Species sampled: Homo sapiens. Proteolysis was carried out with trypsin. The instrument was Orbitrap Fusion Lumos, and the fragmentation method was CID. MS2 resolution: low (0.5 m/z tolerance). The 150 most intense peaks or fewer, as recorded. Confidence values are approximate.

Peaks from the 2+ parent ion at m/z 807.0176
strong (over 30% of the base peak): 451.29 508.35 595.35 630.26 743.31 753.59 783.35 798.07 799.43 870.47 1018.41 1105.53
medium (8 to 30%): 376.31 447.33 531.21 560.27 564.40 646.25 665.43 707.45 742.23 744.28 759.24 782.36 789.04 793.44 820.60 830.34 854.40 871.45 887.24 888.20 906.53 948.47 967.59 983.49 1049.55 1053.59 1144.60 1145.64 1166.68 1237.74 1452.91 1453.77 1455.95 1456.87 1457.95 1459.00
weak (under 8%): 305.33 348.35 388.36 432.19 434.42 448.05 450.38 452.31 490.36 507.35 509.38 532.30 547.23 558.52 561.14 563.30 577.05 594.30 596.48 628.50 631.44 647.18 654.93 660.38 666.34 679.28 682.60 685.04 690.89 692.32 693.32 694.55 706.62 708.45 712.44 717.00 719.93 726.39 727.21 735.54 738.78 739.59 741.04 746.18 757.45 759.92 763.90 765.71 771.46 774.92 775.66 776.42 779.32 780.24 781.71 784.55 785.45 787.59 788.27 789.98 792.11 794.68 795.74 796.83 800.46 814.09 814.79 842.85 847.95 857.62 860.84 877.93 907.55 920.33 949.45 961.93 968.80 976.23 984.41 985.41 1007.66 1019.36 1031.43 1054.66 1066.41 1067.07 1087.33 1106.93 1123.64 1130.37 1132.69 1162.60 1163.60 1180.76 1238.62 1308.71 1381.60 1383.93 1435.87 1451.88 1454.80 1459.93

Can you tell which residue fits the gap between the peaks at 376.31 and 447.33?
The match is alanine (A): gap 71.02, residue mass 71.04.

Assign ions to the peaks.
451.29 y_1 +K[TMTpro], 564.40 y_2 +L, 665.43 y_3 +T, 793.44 y_4 +Q, 906.53 y_5 +L, 1053.59 y_6 +F, 1166.68 y_7 +L, 1237.74 y_8 +A, 376.31 b_1 +[TMTpro]-A, 447.33 b_2 +A, 560.27 b_3 +L, 707.45 b_4 +F, 820.60 b_5 +L, 948.47 b_6 +Q, 1049.55 b_7 +T, 1162.60 b_8 +L, 1144.60 b_8-H2O, 798.07 precursor-H2O^2, 452.31 y_1 iso1, 561.14 b_3 iso1, 666.34 y_3 iso1, 708.45 b_4 iso1, 907.55 y_5 iso1, 949.45 b_6 iso1, 1054.66 y_6 iso1, 1163.60 b_8 iso1, 1238.62 y_8 iso1

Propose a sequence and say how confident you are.
[TMTpro]-AALFLQTLK[TMTpro]
Certainty: 99%

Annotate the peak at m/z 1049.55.
You are looking at b_7 at m/z 1049.55, which corresponds to the first 7 residues (AALFLQT), charge 1+.